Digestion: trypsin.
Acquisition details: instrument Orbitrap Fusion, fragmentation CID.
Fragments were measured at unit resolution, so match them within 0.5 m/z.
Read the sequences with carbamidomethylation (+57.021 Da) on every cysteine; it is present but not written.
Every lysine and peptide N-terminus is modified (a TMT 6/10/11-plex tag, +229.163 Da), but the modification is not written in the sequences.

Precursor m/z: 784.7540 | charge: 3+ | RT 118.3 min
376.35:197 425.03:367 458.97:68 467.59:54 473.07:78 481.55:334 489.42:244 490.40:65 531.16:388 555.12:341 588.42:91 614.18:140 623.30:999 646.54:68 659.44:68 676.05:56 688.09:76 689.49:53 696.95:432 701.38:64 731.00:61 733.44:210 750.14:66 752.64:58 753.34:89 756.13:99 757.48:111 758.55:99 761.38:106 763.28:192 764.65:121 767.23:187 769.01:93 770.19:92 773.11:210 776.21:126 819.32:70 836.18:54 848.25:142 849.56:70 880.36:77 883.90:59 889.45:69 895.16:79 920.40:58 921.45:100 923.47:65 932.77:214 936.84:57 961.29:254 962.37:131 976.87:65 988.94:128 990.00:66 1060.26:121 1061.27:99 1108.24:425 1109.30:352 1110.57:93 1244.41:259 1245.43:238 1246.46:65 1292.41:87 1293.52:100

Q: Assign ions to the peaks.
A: y2 at 489.42, y3 at 588.42, y4 at 659.44, y5 at 819.32, y8 at 1060.26, y8^2 at 531.16, y10 at 1244.41, y10^2 at 623.30, y12^2 at 753.34, b3 at 458.97, b5 at 701.38, b6 at 848.25, b7 at 961.29, b8 at 1108.24, b10 at 1292.41, b13^2 at 767.23, b16^2 at 932.77, b17^2 at 988.94, b16-H2O^2 at 923.47, y2 isotope at 490.40, b7 isotope at 962.37, y8 isotope at 1061.27, b8 isotope at 1109.30, y10 isotope at 1245.43

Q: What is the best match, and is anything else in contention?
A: AASQNM(+15.99)IFPSPGSCAVLK
Confidence: 0.99
Alternative assignments: none close